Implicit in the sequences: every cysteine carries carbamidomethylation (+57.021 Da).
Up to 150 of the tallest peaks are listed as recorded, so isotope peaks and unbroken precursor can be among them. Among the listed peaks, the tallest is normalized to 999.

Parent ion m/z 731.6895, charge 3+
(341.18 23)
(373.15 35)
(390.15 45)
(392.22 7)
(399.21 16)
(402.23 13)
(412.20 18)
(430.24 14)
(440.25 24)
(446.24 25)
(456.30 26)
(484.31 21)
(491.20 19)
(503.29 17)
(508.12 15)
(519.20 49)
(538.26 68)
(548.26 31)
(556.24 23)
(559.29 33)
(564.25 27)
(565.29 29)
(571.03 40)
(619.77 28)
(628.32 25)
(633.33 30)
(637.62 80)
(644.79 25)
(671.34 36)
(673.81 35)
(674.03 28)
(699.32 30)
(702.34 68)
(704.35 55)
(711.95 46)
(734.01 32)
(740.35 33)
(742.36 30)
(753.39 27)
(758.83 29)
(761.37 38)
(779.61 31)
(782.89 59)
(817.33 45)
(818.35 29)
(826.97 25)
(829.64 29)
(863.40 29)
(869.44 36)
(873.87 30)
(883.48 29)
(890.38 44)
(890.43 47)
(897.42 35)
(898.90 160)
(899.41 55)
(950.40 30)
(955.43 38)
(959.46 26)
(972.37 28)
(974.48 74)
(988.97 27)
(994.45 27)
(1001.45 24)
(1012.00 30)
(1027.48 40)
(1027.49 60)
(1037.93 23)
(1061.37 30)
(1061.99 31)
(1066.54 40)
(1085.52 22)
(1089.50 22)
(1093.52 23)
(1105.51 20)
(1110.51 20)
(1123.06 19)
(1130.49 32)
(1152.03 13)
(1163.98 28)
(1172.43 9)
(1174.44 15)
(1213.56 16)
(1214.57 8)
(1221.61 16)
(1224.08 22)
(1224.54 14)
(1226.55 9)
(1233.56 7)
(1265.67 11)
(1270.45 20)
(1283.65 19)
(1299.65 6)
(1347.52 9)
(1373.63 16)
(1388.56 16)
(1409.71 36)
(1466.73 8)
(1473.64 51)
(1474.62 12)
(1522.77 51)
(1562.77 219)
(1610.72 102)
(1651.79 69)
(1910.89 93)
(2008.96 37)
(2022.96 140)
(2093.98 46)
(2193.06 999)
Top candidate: VAILWHEMWHEGLEEASR
Match confidence: 0.99
PTMs: none | Elemental formula: C99H145N27O28S | Monoisotopic mass: 2192.0473 Da | Matched intensity: 38% | Bonds covered: 11 of 17 | Taxon: Mus musculus | Measured neutral mass: 2192.047 Da | Residues the ladder does not order: E7-M8, L13-R18
Identified fragments: 704.35 y6+, 761.37 y7+, 890.38 y14-NH3++, 890.43 y8+, 898.90 y14++, 955.43 y15++, 1012.00 y16++, 1027.48 y9+, 1213.56 y10+, 1473.64 y12+, 1610.72 y13+, 2022.96 y16+, 2093.98 y17+, 2193.06 p+

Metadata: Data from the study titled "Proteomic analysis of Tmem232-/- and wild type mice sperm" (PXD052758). This one is from Mus musculus. Experimental condition: material: sperm from caudal epididymis; time: 8 weeks old; multiplexed genotypes: Tmem232 knockout and wild type. Digestion protease: trypsin. The instrument was timsTOF Pro. These are deconvoluted peaks, so an ion of higher charge, the precursor included, can appear at its 1+ m/z.